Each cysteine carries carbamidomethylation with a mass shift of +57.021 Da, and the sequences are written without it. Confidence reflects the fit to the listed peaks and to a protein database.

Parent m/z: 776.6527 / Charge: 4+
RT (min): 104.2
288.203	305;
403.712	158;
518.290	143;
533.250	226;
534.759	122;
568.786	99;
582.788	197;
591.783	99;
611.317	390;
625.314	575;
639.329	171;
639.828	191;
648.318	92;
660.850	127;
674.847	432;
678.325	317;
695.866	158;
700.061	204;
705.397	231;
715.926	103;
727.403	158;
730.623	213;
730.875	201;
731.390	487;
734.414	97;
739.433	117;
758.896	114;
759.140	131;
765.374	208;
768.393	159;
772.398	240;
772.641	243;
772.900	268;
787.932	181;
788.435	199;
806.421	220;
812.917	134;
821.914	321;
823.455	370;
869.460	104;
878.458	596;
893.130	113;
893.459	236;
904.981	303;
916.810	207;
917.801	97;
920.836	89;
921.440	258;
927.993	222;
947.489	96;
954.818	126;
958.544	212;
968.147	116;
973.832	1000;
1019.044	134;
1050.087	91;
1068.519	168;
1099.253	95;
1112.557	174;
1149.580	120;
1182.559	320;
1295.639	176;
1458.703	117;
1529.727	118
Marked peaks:
y2	288.203
y4	518.290
y5	678.325
y6	806.421
y6 2+	403.712
y7	921.440
y8	1068.519
y8 2+	534.759
y9	1182.559
y9 2+	591.783
y10	1295.639
y10 2+	648.318
y11	1458.703
y12	1529.727
y12 2+	765.374
y13 2+	821.914
y14 2+	878.458
y15 2+	927.993
y22 3+	893.130
y23 3+	916.810
y24 3+	954.818
y25 3+	973.832
y25 4+	730.623
y26 4+	758.896
b11	1112.557
b12 2+	625.314
b13 2+	674.847
b14 2+	731.390
b15 2+	787.932
b16 2+	823.455
b17 2+	904.981
b21 2+	1149.580
y13-H2O 2+	812.917
y14-H2O 2+	869.460
precursor-NH3 4+	772.398
y25 4+ 13C	730.875
y26 4+ 13C	759.140
b15 2+ 13C	788.435
y22 3+ 13C	893.459
Sequence: AIGNAGLRACQHVILAYLNFDKCTELR
Certainty: near certain, 99%
Competing matches: none in contention
Chemical formula: C135H219N41O39S2
Error: -1.2 ppm
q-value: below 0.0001
Species: Nematostella vectensis
Residues whose order the peaks leave open: G6-Q11, T24-E25, L26-R27

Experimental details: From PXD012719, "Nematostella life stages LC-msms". Biological source: Nematostella vectensis. Digestion was done with trypsin. Mass spectrometer Q Exactive, fragmentation HCD.